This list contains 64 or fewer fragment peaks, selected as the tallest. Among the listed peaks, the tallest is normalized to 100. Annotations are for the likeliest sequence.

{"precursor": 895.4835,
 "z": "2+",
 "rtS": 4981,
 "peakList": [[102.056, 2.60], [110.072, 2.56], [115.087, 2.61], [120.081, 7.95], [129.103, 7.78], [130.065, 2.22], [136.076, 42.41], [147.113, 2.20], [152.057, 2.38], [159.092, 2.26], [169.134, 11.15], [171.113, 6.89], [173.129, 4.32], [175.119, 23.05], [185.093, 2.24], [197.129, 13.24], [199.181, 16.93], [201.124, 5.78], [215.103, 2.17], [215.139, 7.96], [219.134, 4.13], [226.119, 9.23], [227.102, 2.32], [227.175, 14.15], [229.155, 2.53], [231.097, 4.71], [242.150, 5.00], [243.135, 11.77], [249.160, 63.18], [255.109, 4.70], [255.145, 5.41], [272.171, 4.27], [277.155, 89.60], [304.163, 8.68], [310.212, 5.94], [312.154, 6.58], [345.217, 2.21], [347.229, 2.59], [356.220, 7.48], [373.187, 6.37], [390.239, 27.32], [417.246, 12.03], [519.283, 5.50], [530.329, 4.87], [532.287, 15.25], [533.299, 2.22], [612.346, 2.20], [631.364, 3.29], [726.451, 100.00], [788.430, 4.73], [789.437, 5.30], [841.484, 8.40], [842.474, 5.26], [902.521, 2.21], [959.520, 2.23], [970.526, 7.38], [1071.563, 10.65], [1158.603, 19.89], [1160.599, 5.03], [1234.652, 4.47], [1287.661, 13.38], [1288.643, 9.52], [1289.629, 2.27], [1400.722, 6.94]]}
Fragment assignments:
102.056: E immonium
136.076: Y immonium
169.134: internal PV-CO
175.119: y1
197.129: internal PV
199.181: internal LL-CO
215.139: internal LE-CO
227.175: internal LL
231.097: internal TE
243.135: internal LE
249.160: a2
277.155: b2
304.163: y2
310.212: internal PVI
312.154: internal DPV
356.220: internal LLE
390.239: b3
417.246: y3
519.283: internal YLLE
530.329: y4
726.451: y6
841.484: y7
970.526: y8
1071.563: y9
1158.603: y10
1287.661: y11
1400.722: y12
Sequence: LYLLESTEDPVIIER (confidence 99%)
Formula: C81H132N18O27
Precursor error: +0.8 ppm
Bonds covered: 12 of 14
From protein: Armadillo repeat-containing protein 10 (ARMC10, Q8N2F6)
Position in protein: 102-116
Precursor neutral mass: 1788.952 Da
Residues the ladder does not order: L1-Y2, P10-V11

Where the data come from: Organism(s): Homo sapiens. The study characterises protein phosphorylation changes in human primary macrophages infected with influenza A virus (H3N2 Udorn) for 6 hours, compared with uninfected cells. Digested lysates were fractionated by strong cation exchange, and the fractions were phosphopeptide-enriched and analysed by LC-MS/MS. Sample details: material: primary macrophages; treatment: uninfected; time: 6 h; extract: phosphopeptide enrichment (iron affinity); method: Q Exactive positive DDA top10 HCD, 110 min gradient. The spectra were recorded with HCD fragmentation.